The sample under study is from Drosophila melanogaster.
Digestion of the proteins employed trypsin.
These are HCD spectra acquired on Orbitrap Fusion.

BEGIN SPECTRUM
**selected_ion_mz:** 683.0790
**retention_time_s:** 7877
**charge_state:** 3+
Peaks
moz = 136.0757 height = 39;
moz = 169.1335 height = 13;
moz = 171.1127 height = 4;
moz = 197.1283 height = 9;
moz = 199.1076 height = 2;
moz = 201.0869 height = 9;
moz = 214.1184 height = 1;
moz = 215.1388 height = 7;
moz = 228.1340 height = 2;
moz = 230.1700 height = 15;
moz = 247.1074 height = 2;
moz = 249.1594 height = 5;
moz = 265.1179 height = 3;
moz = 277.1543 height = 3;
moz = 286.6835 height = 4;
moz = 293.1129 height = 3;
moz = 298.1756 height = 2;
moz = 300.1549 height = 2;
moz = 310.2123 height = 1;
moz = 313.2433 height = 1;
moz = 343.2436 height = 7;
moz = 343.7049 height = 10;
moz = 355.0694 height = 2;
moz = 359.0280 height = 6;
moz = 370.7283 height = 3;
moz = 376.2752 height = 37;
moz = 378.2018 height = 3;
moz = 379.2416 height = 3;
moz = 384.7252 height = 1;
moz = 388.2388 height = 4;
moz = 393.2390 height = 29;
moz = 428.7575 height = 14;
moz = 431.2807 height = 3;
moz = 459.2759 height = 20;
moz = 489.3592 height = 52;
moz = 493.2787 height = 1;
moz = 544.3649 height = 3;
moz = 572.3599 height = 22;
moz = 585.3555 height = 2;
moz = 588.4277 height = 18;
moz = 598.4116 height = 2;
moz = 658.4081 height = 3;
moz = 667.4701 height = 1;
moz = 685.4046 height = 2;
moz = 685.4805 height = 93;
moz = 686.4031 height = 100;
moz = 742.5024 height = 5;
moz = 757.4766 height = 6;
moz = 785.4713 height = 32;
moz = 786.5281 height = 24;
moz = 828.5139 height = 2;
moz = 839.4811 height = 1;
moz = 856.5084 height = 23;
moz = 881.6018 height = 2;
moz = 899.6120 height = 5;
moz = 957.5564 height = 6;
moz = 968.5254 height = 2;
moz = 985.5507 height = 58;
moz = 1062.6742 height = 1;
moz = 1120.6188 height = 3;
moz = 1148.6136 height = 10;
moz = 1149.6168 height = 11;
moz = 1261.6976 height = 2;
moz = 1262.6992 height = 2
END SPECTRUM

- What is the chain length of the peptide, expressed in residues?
  It contains 15 residues.

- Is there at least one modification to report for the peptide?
  Yes, the peptide carries a TMT 6/10/11-plex tag on the N-terminus and a TMT 6/10/11-plex tag on K15.

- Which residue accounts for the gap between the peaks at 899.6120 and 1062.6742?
  Observed difference: 163.0622. Matching residue: tyrosine (Y). Residue mass: 163.0633.

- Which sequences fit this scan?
  (tmt)-GTALNVAEYLTPVLK(tmt)
Est. probability: 99%

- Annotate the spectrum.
  136.0757 = immonium Y; 169.1335 = PV-CO internal; 171.1127 = VA internal; 197.1283 = PV internal; 199.1076 = TP internal; 201.0869 = AE internal; 214.1184 = NV internal; 215.1388 = LT internal; 228.1340 = LN internal; 230.1700 = tag ion; 249.1594 = YL-CO internal; 265.1179 = EY-CO internal; 277.1543 = YL internal; 293.1129 = EY internal; 298.1756 = TPV internal; 300.1549 = VAE internal; 310.2123 = PVL internal; 343.2436 = y4^2; 376.2752 = y1; 378.2018 = YLT internal; 388.2388 = b2; 431.2807 = a3; 459.2759 = b3; 489.3592 = y2; 544.3649 = a4; 572.3599 = b4; 588.4277 = y3; 658.4081 = a5; 667.4701 = y4-H2O; 685.4805 = y4; 686.4031 = b5; 757.4766 = a6; 785.4713 = b6; 786.5281 = y5; 828.5139 = a7; 839.4811 = b7-NH3; 856.5084 = b7; 881.6018 = y6-H2O; 899.6120 = y6; 957.5564 = a8; 968.5254 = b8-NH3; 985.5507 = b8; 1062.6742 = y7; 1120.6188 = a9; 1148.6136 = b9; 1149.6168 = b9 M+1; 1261.6976 = b10; 1262.6992 = b10 M+1

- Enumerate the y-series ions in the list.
  y1, y2, y3, y4, y5, y6 and y7.

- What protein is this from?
  Ubiquitin-like-conjugating enzyme ATG3 (Atg3, Q9VVS6), residues 10 to 24.

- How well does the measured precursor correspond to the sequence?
  The calculated m/z is 683.0783, so the error is +1.0 ppm.